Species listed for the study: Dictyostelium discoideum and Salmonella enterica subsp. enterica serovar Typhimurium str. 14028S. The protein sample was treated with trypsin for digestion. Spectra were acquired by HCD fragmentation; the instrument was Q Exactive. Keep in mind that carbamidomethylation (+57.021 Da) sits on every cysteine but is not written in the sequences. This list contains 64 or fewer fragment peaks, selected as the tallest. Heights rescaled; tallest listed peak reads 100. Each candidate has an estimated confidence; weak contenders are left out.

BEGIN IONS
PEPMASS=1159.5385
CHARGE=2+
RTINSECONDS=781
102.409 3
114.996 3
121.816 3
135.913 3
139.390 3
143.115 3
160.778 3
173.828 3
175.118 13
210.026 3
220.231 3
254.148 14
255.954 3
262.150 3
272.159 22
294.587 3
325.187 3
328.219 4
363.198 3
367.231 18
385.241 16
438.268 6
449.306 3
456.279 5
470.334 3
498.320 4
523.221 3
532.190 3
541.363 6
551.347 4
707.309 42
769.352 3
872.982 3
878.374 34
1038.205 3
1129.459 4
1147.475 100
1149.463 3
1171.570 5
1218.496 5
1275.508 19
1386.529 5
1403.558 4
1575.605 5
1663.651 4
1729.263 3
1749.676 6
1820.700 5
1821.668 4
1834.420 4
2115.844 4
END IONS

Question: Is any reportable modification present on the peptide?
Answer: No, there is none to report.

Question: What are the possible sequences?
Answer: GITLLASSGDQGAPGDGNPSCTSR
Estimated probability: 99%
Other possibilities: none in contention

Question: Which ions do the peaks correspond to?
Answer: 143.12 -> a2, 175.12 -> y1, 254.15 -> b3-H2O, 262.15 -> y2, 272.16 -> b3, 328.22 -> int(ITL), 363.20 -> y3, 367.23 -> b4-H2O, 385.24 -> b4, 470.33 -> a5, 498.32 -> b5, 523.22 -> y4, 551.35 -> b6-H2O, 707.31 -> y6, 878.37 -> y8, 1129.46 -> y11-H2O, 1147.48 -> y11, 1218.50 -> y12, 1749.68 -> y18

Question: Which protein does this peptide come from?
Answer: Peptidase S53 domain-containing protein (DDB_G0290333, Q54G77, Dictyostelium discoideum), residues 353 to 376.